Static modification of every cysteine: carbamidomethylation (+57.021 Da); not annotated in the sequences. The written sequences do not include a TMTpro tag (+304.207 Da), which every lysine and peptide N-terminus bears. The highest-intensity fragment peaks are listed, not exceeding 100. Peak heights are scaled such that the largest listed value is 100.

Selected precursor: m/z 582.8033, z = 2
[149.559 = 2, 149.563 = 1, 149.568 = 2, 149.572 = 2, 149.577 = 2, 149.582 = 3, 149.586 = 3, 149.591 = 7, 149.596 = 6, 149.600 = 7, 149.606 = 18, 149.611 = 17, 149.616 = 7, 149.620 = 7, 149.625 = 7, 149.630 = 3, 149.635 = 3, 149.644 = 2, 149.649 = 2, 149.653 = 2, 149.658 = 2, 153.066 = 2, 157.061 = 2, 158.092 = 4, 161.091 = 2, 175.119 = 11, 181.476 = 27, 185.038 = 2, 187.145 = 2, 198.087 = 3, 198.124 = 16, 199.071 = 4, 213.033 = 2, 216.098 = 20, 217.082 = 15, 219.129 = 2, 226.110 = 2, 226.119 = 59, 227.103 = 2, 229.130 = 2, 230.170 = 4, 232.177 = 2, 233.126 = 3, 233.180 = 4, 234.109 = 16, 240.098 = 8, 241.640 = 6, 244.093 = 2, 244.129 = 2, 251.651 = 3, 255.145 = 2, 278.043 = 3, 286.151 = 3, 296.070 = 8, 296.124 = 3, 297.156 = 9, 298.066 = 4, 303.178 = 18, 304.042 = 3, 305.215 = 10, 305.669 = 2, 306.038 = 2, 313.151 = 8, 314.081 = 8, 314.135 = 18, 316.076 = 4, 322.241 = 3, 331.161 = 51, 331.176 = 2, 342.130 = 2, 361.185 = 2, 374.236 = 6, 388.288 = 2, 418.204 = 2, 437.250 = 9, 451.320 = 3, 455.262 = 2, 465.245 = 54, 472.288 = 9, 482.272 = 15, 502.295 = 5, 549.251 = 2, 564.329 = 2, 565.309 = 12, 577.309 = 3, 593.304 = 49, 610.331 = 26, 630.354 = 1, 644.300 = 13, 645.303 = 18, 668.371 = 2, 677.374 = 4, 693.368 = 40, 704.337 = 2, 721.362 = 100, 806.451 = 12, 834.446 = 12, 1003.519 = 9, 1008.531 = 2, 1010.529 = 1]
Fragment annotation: 198.124 internal-PQ-28 | 216.098 y2-18 | 217.082 y2-17 | 226.119 internal-PQ | 234.109 y2 | 305.215 intact tag | 313.151 y3-18 | 314.135 y3-17 | 331.161 y3 | 437.250 a1 | 465.245 b1 | 565.309 a2 | 593.304 b2 | 693.368 a3 | 704.337 b3-17 | 721.362 b3 | 806.451 a4 | 834.446 b4
Likeliest peptide: CQQIPQS
Confidence: probable
Other contenders: none
Theoretical neutral mass: 1163.5929 Da; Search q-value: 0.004; Precursor neutral mass: 1163.592 Da; Residues whose order the peaks leave open: Q6-S7

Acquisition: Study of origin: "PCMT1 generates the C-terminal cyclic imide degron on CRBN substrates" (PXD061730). The study's record names Homo sapiens and Mus musculus. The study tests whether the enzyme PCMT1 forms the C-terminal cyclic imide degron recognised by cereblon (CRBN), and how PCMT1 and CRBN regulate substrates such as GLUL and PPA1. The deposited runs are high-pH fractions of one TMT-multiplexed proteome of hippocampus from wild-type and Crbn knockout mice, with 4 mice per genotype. Conditions of this sample: run type: fraction series; material: hippocampus; tmt channels: wild type and Crbn knockout mice (4 each); fraction: 14. Proteins were digested with trypsin. Which instrument and fragmentation? Orbitrap Eclipse and HCD.